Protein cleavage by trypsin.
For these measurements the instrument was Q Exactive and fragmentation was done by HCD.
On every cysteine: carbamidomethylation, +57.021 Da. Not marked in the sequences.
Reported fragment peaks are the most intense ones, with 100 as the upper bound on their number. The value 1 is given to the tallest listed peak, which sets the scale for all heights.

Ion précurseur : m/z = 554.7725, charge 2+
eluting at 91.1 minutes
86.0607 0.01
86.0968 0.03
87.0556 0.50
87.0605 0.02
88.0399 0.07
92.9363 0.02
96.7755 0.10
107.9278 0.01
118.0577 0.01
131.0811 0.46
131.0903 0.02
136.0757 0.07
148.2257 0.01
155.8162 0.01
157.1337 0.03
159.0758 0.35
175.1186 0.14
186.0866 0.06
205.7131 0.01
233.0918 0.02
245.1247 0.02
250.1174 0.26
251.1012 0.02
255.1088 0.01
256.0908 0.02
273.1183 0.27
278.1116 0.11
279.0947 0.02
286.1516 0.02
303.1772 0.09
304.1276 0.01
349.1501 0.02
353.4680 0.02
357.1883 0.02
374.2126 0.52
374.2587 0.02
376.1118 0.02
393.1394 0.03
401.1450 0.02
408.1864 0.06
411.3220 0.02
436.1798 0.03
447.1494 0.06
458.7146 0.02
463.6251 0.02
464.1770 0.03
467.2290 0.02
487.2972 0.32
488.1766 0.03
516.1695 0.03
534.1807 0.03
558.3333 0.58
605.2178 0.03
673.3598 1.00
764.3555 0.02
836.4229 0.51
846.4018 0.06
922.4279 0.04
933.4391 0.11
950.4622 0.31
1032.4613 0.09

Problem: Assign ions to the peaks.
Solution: 673.3598 [y6], 558.3333 [y5], 374.2126 [y3], 836.4229 [y7], 87.0556 [N immonium], 131.0811 [a2], 159.0758 [b2], 487.2972 [y4], 950.4622 [y8], 273.1183 [b3], 250.1174 [internal NY-CO], 175.1186 [y1], 278.1116 [internal NY], 933.4391 [y8-NH3], 303.1772 [y2], 136.0757 [Y immonium], 88.0399 [D immonium], 408.1864 [a4], 186.0866 [internal AN], 86.0968 [L/I immonium], 393.1394 [internal NYD], 605.2178 [b6-NH3], 534.1807 [b5-NH3], 436.1798 [b4], 464.1770 [internal ANYD], 251.1012 [internal YD-CO], 286.1516 [y2-NH3], 357.1883 [y3-NH3], 279.0947 [internal YD], 256.0908 [b3-NH3], 349.1501 [internal ANY], 245.1247 [a3], 255.1088 [b3-H2O]

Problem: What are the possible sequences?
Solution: {"SANYDAIAQR": 0.99}

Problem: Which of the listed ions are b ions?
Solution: b2, b3 and b4.

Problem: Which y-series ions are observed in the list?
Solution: y1, y2, y3, y4, y5, y6, y7 and y8.

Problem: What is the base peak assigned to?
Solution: The peak at m/z 673.3598 is y6: the last 6 residues (DAIAQR), charge 1+.

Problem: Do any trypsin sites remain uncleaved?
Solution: Zero missed sites.